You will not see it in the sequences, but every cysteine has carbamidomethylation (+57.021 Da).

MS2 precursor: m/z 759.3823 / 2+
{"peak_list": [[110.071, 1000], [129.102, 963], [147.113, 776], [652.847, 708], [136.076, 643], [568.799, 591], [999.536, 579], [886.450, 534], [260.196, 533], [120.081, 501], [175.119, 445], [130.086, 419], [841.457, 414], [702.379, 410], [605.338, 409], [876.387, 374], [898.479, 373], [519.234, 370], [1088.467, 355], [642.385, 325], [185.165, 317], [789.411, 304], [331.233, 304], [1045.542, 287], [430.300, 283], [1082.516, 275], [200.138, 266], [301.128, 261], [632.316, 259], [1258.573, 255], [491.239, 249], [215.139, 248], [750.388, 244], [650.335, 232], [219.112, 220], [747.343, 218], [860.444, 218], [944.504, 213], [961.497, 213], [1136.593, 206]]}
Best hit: AFYHLDEPDVALK
Confidence in the match: 0.99
Elemental formula: C71H104N16O21
Theoretical neutral mass: 1516.7562 Da
Precursor error: -4.0 ppm
Intensity explained: 66%
Bonds covered: 10 of 12
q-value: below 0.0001
From protein: Pentatricopeptide repeat-containing protein 2, mitochondrial (100121091, A0A7M7LJG7)
Species: Nasonia vitripennis
Observed mass: 1516.750 Da
Labelled peaks: 110.071 = immonium H | 129.102 = y1-H2O+ | 147.113 = y1+ | 136.076 = immonium Y | 568.799 = y10++ | 999.536 = y9+ | 886.450 = y8+ | 260.196 = y2+ | 120.081 = immonium F | 130.086 = y1-NH3+ | 876.387 = b7+ | 519.234 = b4+ | 1088.467 = b9+ | 642.385 = y6+ | 331.233 = y3+ | 430.300 = y4+ | 301.128 = internal YH | 632.316 = b5+ | 1258.573 = b11+ | 491.239 = a4+ | 650.335 = y11++ | 219.112 = b2+ | 747.343 = b6+ | 1136.593 = y10+
Likely interfering peptide: VIYHPEEDVVMTASPDTTIR/3 at m/z 758.37, with 175.119 = y1+ | 702.379 = y6+ | 789.411 = y7+ | 860.444 = y8+ | 961.497 = y9+ | 1082.516 = b9+

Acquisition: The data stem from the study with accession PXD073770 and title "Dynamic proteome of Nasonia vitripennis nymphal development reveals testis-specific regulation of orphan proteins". The material is from Nasonia vitripennis. The digesting enzyme was trypsin. The mass spectrometer was Q Exactive HF.